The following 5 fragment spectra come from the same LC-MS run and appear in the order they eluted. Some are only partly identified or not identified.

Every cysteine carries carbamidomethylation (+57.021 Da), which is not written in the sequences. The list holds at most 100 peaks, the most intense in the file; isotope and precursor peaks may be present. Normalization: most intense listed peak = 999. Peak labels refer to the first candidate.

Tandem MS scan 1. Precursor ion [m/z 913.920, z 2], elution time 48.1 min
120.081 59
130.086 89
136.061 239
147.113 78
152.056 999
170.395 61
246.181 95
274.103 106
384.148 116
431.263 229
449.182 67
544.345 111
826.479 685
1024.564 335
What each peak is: 120.081 imm(F); 130.086 y1-NH3; 147.113 y1; 246.181 y2; 274.103 b3; 384.148 b5-H2O; 431.263 y5; 544.345 y6; 826.479 y9
Candidate peptides:
1. SADAGSFS[Phospho]PTPGQIGGAVK - leaning, 70%
2. SADAGS[Phospho]FSPTPGQIGGAVK - doubtful, 15%
The site of the modification is ambiguous.
Neutral mass: 1825.825 Da

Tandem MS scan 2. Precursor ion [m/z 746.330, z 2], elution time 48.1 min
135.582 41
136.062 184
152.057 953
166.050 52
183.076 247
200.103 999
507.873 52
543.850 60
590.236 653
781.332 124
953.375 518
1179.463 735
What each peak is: 183.076 b2-NH3; 200.103 b2; 590.236 y9++; 781.332 y5; 953.375 y7; 1179.463 y9
Candidate peptides:
1. AQIPEGDYLSY[Phospho]R - tentative, 45%
2. AQIPEGDY[Phospho]LSYR - tentative, 40%
The site of the modification is ambiguous.
Neutral mass: 1490.645 Da

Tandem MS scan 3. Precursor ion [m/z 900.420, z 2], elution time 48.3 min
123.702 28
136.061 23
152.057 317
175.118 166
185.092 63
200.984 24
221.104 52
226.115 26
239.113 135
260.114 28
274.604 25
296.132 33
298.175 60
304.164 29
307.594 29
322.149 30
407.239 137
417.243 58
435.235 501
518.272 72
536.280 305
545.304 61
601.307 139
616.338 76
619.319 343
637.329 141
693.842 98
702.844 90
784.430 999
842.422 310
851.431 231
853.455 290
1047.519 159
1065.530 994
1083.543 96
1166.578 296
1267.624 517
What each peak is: 175.118 y1; 185.092 b2; 221.104 int(HT-H2O); 239.113 int(HT); 298.175 b3; 304.164 y2; 407.239 a4; 417.243 y3; 435.235 b4; 518.272 b5-H2O; 536.280 b5; 545.304 y4; 616.338 y5; 619.319 b6-H2O; 637.329 b6; 702.844 y13-H3PO4++; 784.430 y7; 851.431 p-H3PO4++; 853.455 y8-H3PO4; 1065.530 y10-H3PO4; 1166.578 y11-H3PO4; 1267.624 y12-H3PO4
Candidate peptides:
1. [Acetyl]-AALHTTPDS[Phospho]PAAQLER - confident, 99%
PTMs: acetylation on the N-terminus and phosphorylation on S9
Elemental formula: C73H119N22O29P
Matched intensity: 80%
Neutral mass: 1798.825 Da
Residues whose order the peaks leave open: A1-A2, P7-S9, P10-A11

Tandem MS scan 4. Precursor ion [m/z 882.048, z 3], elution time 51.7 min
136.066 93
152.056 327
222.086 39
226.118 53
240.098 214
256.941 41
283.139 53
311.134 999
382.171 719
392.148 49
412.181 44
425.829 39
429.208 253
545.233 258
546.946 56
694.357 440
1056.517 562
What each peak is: 222.086 b2-H2O; 226.118 int(PQ); 240.098 b2; 283.139 a3; 311.134 b3; 382.171 b4; 412.181 y4-NH3; 429.208 y4; 545.233 b5; 694.357 y7; 1056.517 y10
Candidate peptides:
1. [Gln->pyro-Glu]-QQAAYYAQTS[Phospho]PQGMPQHPPAPQGQ - leaning, 75%
2. [Gln->pyro-Glu]-QQAAYYAQT[Phospho]SPQGMPQHPPAPQGQ - doubtful, 10%
The site of the modification is ambiguous.
Neutral mass: 2643.122 Da

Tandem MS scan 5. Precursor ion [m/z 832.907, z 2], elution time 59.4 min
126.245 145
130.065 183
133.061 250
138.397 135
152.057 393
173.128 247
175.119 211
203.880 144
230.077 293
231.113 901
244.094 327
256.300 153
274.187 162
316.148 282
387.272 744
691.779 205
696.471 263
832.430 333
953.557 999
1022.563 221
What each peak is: 173.128 a2; 175.119 y1; 244.094 int(DQ); 274.187 y2; 316.148 b3; 387.272 y3; 696.471 y6; 953.557 y8; 1022.563 y9-H3PO4
Candidate peptides:
1. SLDQTS[Phospho]PCPLVLVR - fairly confident, 95%
PTMs: phosphorylation on S6
Elemental formula: C68H118N19O25PS
Matched intensity: 52%
Neutral mass: 1663.799 Da
Residues whose order the peaks leave open: S1-D3, Q4-S6, P7-C8, P9-V11

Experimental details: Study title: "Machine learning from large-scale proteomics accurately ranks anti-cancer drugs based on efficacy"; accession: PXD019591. In terms of species, the sample is from Homo sapiens. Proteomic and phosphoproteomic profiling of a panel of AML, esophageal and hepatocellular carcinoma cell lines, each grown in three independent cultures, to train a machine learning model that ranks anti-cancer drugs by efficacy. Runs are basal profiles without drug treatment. Recorded for this sample: material: cancer cell line. The protease here was trypsin. Acquired on Q Exactive Plus.